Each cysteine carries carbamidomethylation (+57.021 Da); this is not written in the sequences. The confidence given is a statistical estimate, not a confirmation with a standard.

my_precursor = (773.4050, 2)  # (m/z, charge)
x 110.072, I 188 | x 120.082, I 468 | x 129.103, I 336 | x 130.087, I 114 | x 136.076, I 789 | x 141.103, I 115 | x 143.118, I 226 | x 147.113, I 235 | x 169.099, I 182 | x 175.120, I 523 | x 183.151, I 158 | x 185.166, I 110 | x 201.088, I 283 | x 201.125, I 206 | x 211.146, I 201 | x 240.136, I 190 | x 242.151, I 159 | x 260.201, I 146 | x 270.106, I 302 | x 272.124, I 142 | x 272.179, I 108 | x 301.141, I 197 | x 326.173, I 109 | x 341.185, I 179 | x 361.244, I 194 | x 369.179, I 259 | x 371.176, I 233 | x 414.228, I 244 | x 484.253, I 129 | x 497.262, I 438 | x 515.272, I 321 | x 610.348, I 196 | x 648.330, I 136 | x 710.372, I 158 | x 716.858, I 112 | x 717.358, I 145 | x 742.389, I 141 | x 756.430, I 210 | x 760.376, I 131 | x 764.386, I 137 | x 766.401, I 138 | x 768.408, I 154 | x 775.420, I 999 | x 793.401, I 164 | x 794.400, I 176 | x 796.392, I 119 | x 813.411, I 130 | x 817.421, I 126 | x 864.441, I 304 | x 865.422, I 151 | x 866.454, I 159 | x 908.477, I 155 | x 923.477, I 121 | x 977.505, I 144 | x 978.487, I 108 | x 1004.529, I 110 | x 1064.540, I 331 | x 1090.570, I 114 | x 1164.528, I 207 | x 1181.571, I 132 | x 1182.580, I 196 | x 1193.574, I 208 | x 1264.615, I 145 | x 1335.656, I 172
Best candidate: LPAAESLAVDW(diox)VSR (favoured)
Measured neutral mass: 1544.795 Da
Annotation: 175.120 y1; 183.151 a2; 211.146 b2; 716.858 y13^2+; 717.358 y13^2+ isotope; 764.386 precursor-H2O^2+; 977.505 y8; 1064.540 y9; 1193.574 y10; 1264.615 y11; 1335.656 y12

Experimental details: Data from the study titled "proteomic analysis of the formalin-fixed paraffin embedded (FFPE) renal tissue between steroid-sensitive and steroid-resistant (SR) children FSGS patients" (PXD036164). The biological source of the sample is Homo sapiens. The sample: material: kidney biopsy, formalin-fixed paraffin-embedded; clinical group: focal segmental glomerulosclerosis (children). The enzyme used for digestion was trypsin. The spectra come from Q Exactive HF, and fragmentation was by HCD.